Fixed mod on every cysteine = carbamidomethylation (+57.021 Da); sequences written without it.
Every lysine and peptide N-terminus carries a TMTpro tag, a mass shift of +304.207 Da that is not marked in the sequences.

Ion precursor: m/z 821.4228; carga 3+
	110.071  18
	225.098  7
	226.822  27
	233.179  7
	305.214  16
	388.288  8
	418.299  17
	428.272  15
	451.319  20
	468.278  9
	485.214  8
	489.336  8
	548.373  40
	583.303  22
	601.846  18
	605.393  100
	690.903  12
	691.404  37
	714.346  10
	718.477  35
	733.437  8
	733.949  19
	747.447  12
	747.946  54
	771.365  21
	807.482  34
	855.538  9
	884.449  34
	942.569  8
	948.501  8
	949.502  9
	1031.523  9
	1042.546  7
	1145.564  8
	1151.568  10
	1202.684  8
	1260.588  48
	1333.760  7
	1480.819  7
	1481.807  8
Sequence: YDMGLFNDPYSHLGPK - 0.99
Chemical formula: C101[13C]14H170N22[15N]4O31S
Calculated monoisotopic mass: 2461.2597 Da
Share of listed intensity explained: 60%
Bonds covered: 14 of 15
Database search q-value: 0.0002
Fragment annotation: 110.07 [imm. H], 225.10 [int(SH)], 305.21 [cleaved tag], 428.27 [y5++], 451.32 [y1+], 468.28 [b1+], 485.21 [int(PYSH)], 548.37 [y2+], 583.30 [b2+], 601.85 [y8++], 605.39 [y3+], 714.35 [b3+], 718.48 [y4+], 771.37 [b4+], 855.54 [y5+], 884.45 [b5+], 942.57 [y6+], 1031.52 [b6+], 1145.56 [b7+], 1202.68 [y8+], 1260.59 [b8+]

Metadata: Proteins were cut into peptides with trypsin. Run on Orbitrap Fusion Lumos.